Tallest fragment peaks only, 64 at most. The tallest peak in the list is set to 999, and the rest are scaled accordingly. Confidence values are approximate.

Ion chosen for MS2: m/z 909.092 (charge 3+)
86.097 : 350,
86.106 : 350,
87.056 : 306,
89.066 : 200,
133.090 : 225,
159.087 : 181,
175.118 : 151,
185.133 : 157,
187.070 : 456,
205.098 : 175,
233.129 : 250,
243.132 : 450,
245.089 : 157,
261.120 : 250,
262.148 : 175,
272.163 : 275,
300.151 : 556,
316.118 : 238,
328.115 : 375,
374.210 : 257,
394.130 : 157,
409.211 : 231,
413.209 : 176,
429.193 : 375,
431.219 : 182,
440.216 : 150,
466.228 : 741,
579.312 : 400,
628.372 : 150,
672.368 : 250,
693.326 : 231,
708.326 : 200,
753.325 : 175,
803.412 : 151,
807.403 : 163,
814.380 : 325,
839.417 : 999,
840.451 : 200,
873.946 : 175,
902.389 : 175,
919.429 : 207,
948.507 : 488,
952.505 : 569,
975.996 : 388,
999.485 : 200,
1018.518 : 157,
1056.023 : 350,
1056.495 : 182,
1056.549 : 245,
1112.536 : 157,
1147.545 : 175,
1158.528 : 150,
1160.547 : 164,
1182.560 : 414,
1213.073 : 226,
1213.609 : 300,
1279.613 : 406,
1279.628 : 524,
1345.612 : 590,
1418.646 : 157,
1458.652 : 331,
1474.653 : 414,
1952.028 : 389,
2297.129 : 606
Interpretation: DAIEWC[Carbamidomethyl]GFRPLTPN[Deamidated]DIPYLGFDK
Probability correct: 0.95
Modifications: carbamidomethylation on C6 and deamidation on N14
Intensity explained: 48%
Ion assignments: 86.097 imm. L/I | 187.070 b2 | 205.098 internal GF | 233.129 internal PY-CO | 243.132 internal IE | 261.120 internal PY | 272.163 a3 | 300.151 b3 | 409.211 y3 | 429.193 b4 | 466.228 y4 | 579.312 y5 | 839.417 y7 | 873.946 y15²⁺ | 952.505 y8 | 975.996 y17²⁺ | 1056.023 y18²⁺ | 1182.560 y10 | 1279.628 y11 | 1345.612 b11 | 2297.129 y19

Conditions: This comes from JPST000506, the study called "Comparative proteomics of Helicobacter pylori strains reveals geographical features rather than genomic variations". Sample conditions: organism: Helicobacter pylori. The digesting enzyme was trypsin.